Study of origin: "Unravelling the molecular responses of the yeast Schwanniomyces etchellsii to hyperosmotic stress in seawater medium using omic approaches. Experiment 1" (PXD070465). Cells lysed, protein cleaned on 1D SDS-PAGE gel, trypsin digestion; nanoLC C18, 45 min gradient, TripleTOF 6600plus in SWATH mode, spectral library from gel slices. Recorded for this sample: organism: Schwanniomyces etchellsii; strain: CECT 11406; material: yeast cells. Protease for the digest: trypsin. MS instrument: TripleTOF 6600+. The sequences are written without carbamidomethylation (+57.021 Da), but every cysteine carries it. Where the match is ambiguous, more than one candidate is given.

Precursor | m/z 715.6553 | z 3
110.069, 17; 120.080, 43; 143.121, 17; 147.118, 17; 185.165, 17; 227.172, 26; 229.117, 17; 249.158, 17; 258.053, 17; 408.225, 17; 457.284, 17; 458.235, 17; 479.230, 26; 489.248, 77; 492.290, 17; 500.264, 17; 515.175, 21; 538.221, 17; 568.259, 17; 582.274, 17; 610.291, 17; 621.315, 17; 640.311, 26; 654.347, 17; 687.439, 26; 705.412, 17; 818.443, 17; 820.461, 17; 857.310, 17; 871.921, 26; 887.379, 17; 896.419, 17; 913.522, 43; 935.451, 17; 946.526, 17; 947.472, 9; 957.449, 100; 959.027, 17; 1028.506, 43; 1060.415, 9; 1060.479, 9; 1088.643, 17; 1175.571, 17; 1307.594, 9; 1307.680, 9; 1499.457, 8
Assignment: NCQFCFLFAPSFHPGMGK (prob. 90%)
Mods: only the fixed ones; Molecular formula: C98H137N25O24S3; Theoretical neutral mass: 2143.9430 Da; Mass error: +0.5 ppm; Explained intensity: 40%; Bonds covered: 6 of 17; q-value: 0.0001; Precursor neutral mass: 2143.944 Da
Fragment annotation: {"957.449": "y9+", "489.248": "y5+", "120.080": "F immonium", "1028.506": "y10+", "479.230": "y9++", "871.921": "y15++", "857.310": "b6+", "110.069": "H immonium", "258.053": "b2-NH3+", "568.259": "FCFL internal", "1175.571": "y11+"}